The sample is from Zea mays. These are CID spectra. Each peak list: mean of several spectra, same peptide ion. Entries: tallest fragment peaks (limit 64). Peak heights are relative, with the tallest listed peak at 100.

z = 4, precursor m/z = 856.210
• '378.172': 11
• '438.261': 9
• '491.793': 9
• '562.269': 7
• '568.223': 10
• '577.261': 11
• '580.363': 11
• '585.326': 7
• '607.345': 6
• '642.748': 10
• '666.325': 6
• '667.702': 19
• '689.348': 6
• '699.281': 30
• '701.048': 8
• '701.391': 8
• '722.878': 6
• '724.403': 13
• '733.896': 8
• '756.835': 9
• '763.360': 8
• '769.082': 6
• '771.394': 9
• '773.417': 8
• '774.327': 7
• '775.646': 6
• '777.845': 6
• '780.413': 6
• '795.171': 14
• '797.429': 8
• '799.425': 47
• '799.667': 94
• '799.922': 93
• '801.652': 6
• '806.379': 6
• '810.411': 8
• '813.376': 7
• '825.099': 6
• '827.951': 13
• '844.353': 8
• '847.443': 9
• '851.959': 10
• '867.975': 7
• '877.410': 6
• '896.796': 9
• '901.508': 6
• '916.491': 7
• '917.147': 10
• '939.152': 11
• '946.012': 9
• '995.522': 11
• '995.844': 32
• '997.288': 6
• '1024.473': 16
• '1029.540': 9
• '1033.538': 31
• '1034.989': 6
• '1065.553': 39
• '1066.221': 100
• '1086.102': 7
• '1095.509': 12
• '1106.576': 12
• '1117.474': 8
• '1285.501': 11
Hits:
* GGLPIGLQFIGRPWAEATLLHVAFATQQAC(cam)AK (90%)
Theoretical neutral mass: 3420.8129 Da | Explained intensity: 44% | Order not shown by the fragments: G1-L3, P4-I5, G6-L19, H21-V22, T26-Q27, Q28-A29, C30-K32
Annotated peaks: 378.172 y3 | 577.261 y5 | 806.379 y7 | 877.410 y8 | 1024.473 y9 | 1095.509 y10 | 666.325 y12++ | 722.878 y13++ | 995.522 y27+++ | 1065.553 y29+++ | 799.425 y29++++ | 438.261 b5 | 773.417 b15-H2O++ | 851.959 p-NH3++++ | 799.667 y29++++ M+1 | 799.922 y29++++ M+2 | 995.844 y27+++ M+1